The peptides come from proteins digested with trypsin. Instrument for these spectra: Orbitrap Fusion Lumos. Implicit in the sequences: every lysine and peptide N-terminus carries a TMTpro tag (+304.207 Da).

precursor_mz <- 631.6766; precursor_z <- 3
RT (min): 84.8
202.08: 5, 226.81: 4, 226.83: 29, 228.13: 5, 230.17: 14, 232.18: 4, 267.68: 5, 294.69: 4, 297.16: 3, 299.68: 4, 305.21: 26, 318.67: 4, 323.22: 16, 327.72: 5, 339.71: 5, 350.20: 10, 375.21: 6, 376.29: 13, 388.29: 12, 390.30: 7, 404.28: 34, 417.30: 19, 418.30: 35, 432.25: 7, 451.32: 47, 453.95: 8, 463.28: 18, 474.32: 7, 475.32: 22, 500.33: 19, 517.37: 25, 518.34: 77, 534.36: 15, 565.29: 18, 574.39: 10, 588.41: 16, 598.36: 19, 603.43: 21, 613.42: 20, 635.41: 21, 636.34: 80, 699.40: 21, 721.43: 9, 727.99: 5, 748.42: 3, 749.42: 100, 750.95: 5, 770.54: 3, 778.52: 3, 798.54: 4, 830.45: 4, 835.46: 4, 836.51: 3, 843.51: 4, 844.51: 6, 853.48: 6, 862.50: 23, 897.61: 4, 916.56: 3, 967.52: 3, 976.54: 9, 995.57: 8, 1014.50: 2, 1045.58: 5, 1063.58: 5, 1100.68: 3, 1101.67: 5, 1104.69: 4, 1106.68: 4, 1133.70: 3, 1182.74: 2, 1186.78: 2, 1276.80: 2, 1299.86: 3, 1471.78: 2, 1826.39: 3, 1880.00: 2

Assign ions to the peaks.
| m/z | ion |
|---|---|
| 451.32 | y1 |
| 598.36 | y2 |
| 299.68 | y2²⁺ |
| 699.40 | y3 |
| 350.20 | y3²⁺ |
| 830.45 | y4 |
| 565.29 | b2 |
| 636.34 | b3 |
| 749.42 | b4 |
| 862.50 | b5 |
| 976.54 | b6 |
| 1063.58 | b7 |
| 534.36 | y2-CH4SO |
| 267.68 | y2-CH4SO²⁺ |
| 635.41 | y3-CH4SO |
| 853.48 | y5-CH4SO |
| 967.52 | y6-CH4SO |
| 1045.58 | b7-H2O |
| 721.43 | a4 |
| 305.21 | cleaved tag |

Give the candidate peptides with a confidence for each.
{"MEAIINSMTM[Oxidation]K": "99%"}
Likely also present: LLGPIVPGTVVPNGVR (3+, m/z 631.39): b3 588.41, b5 798.54, b6 897.61, y10 995.57